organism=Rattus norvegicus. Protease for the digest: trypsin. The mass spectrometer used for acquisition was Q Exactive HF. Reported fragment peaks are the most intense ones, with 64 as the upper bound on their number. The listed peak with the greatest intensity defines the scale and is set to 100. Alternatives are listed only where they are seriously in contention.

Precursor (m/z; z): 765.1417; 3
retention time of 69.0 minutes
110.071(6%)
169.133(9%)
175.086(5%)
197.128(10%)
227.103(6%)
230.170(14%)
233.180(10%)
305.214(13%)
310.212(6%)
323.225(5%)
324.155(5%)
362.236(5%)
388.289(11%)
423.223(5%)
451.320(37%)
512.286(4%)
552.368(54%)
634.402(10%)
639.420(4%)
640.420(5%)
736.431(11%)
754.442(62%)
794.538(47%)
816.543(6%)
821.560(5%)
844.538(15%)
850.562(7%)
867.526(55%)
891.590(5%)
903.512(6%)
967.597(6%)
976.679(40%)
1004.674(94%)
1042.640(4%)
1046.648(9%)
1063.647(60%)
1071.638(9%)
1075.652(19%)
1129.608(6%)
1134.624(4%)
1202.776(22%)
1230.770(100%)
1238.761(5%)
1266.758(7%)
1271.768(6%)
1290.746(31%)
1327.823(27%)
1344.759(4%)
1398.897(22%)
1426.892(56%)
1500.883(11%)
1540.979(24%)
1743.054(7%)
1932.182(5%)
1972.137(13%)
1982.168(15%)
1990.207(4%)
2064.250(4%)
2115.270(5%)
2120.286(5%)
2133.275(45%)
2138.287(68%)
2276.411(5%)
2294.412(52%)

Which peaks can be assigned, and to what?
451.320  y1 +K[+304.2071]
552.368  y2 +T
754.442  y3 +W[+15.9949]
867.526  y4 +L
1063.647  y6 +PV
1932.182  y11
362.236  b1 +[+304.2071]-G
794.538  b2 +K[+304.2071]
891.590  b3 +P
1004.674  b4 +L
1230.770  b6 +PE
1327.823  b7 +P
1426.892  b8 +V
736.431  y3-H2O
976.679  a4
1202.776  a6
1398.897  a8
169.133  internal PV-CO
197.128  internal PV
227.103  internal PE
310.212  internal PVL
324.155  internal PEP
423.223  internal PEPV
512.286  internal PVLW[+15.9949]
305.214  intact tag

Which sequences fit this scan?
[+304.2071]-GK[+304.2071]PLPEPVLW[+15.9949]TK[+304.2071]
Assignment confidence: probable